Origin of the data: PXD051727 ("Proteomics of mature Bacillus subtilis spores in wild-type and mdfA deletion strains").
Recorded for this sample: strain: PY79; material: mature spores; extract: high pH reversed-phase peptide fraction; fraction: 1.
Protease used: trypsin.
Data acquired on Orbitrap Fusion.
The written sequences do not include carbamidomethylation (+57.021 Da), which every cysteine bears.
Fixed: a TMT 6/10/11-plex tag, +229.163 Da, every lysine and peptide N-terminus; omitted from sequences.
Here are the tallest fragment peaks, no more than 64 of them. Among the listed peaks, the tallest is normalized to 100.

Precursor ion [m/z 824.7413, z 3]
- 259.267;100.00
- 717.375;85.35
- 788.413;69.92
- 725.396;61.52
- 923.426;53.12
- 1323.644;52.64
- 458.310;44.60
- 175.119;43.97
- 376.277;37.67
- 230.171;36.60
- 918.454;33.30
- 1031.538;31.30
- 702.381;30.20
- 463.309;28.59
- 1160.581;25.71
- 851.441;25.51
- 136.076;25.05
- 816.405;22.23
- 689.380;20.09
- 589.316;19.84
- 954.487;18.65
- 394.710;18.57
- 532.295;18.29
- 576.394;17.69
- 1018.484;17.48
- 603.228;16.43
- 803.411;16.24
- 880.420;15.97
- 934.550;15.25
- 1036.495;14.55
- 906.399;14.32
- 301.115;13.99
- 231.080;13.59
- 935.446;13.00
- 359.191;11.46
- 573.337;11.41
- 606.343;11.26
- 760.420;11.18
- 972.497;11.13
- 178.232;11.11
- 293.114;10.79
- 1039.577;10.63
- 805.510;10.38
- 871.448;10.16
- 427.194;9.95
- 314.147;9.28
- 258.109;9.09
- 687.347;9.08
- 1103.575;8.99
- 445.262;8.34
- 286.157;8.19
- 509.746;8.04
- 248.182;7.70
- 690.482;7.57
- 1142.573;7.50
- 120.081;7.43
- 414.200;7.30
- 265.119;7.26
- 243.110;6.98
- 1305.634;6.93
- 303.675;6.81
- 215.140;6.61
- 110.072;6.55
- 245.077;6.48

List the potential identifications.
AGSSGQAM(ox)TIYELTDEDALVR - 99%

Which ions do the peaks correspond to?
* 717.375 = b6
* 788.413 = b7
* 1323.644 = y11
* 458.310 = y4
* 175.119 = y1
* 230.171 = cleaved tag
* 918.454 = y8
* 1031.538 = y9
* 702.381 = y6
* 1160.581 = y10
* 136.076 = imm. Y
* 689.380 = a6
* 589.316 = b5
* 532.295 = b4
* 1018.484 = b9-H2O
* 803.411 = prec-CH4SO³⁺
* 1036.495 = b9
* 935.446 = b8
* 573.337 = y5
* 760.420 = a7
* 972.497 = b9-CH4SO
* 293.114 = internal-YE
* 871.448 = b8-CH4SO
* 445.262 = b3
* 1142.573 = y10-H2O
* 265.119 = internal-YE-CO
* 1305.634 = y11-H2O
* 215.140 = internal-TI
* 245.077 = internal-DE

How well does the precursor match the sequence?
The calculated m/z equals 824.7424; accordingly, the error equals -1.3 ppm.

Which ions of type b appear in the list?
b3, b4, b5, b6, b7, b8 and b9.